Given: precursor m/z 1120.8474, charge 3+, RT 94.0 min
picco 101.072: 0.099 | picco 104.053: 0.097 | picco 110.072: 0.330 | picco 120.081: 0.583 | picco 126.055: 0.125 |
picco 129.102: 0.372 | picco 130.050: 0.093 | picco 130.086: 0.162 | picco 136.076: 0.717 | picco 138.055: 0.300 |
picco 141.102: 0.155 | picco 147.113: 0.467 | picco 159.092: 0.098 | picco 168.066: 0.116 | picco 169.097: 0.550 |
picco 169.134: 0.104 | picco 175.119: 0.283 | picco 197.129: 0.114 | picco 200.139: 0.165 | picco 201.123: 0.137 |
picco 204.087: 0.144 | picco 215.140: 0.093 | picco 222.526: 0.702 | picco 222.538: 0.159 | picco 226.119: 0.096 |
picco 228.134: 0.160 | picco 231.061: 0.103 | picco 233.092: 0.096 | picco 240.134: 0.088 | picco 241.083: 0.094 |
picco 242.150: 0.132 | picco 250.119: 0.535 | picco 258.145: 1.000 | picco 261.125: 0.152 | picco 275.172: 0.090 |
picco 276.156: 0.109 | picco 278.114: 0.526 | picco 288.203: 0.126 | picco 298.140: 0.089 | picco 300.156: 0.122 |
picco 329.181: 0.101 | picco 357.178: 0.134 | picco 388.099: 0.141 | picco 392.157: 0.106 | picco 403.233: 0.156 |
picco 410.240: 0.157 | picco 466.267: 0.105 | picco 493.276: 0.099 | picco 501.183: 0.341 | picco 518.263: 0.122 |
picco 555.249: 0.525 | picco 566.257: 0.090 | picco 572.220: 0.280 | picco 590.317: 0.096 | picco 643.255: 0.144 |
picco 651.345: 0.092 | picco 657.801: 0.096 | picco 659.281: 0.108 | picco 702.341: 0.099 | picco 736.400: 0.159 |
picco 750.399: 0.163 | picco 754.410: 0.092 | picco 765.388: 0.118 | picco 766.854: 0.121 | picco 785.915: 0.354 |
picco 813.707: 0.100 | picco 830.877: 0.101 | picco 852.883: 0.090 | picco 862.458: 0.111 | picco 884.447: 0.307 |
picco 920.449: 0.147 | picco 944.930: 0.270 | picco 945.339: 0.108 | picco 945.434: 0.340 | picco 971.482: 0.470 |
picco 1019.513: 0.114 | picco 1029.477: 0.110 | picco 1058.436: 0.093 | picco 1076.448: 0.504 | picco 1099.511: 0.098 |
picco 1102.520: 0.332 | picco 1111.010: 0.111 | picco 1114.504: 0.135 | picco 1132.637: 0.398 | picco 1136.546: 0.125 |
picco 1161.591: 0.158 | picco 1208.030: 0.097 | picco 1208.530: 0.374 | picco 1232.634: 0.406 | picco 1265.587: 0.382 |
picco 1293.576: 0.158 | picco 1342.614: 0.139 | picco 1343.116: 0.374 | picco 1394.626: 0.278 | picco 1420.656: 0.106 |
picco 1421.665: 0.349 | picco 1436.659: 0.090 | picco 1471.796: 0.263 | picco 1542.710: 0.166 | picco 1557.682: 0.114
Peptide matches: {"NYNQGVVGLHEEISDFYEYMSPRPEEEK as its M+1 isotope": "fairly high, 90%"}
Elemental formula: C148H215N37O51S; Calculated mass: 3358.5088 Da; Protein's organism: Homo sapiens; Order not shown by the fragments: N1-Y2, G5-V6, V7-L9, H10-D15, P22-E26
Interpreted peaks: 101.072 (imm Q); 104.053 (imm M); 110.072 (imm H); 120.081 (imm F); 129.102 (y1-H2O); 130.086 (y1-NH3); 136.076 (imm Y); 147.113 (y1); 250.119 (a2); 258.145 (y2-H2O); 276.156 (y2); 278.114 (b2); 392.157 (b3); 659.281 (b6-NH3); 852.883 (y13^2); 884.447 (y7); 971.482 (y8); 1102.520 (y9); 1114.504 (precursor-H2O^3); 1208.030 (y19^2); 1208.530 (y19^2 13C); 1265.587 (y10); 1342.614 (y22^2); 1343.116 (y22^2 13C); 1394.626 (y11); 1420.656 (y24^2); 1557.682 (y12)

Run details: The analysed material came from Homo sapiens. Sample details: material: kidney tissue; method: LC-MS/MS, Q Exactive HF. For digestion, trypsin was used. MS/MS fragmentation: HCD.